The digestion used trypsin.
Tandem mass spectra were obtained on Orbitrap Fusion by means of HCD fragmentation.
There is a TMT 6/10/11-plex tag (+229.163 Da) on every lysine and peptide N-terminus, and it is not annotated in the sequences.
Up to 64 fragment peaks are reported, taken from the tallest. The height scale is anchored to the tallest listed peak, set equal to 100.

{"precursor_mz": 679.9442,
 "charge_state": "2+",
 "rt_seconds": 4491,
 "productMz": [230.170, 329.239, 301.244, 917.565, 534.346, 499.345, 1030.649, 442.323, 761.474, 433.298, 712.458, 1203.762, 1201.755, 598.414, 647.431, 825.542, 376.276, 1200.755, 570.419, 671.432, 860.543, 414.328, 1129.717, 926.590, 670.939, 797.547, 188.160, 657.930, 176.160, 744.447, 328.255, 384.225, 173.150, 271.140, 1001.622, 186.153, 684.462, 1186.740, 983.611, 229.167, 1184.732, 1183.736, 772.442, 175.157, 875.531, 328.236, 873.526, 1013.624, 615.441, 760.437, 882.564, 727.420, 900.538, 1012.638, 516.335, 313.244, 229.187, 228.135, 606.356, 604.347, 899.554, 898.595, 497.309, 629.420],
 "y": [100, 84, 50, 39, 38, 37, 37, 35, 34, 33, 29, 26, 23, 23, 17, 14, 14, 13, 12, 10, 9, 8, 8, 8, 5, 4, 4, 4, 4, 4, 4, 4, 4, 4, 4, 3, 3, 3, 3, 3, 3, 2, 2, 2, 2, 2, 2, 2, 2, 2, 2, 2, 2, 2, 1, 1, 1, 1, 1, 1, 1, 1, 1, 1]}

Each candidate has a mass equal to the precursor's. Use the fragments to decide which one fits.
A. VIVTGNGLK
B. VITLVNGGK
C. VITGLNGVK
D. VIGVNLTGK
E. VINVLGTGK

The answer is D.

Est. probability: 99%
Peak assignments: internal-NL 228.135; cleaved tag 230.170; internal-GVN 271.140; a1 301.244; b1 329.239; y1 376.276; internal-IGVN 384.225; a2 414.328; y2 433.298; b2 442.323; b3 499.345; y3-H2O 516.335; y3 534.346; a4 570.419; b4 598.414; y4-H2O 629.420; y4 647.431; precursor-H2O²⁺ 670.939; precursor-NH3²⁺ 671.432; a5 684.462; b5 712.458; y5-NH3 744.447; y5 761.474; a6 797.547; b6 825.542; y6 860.543; a7 898.595; y7-H2O 899.554; y7-NH3 900.538; y7 917.565; b7 926.590; b8 983.611; y8-H2O 1012.638; y8-NH3 1013.624; y8 1030.649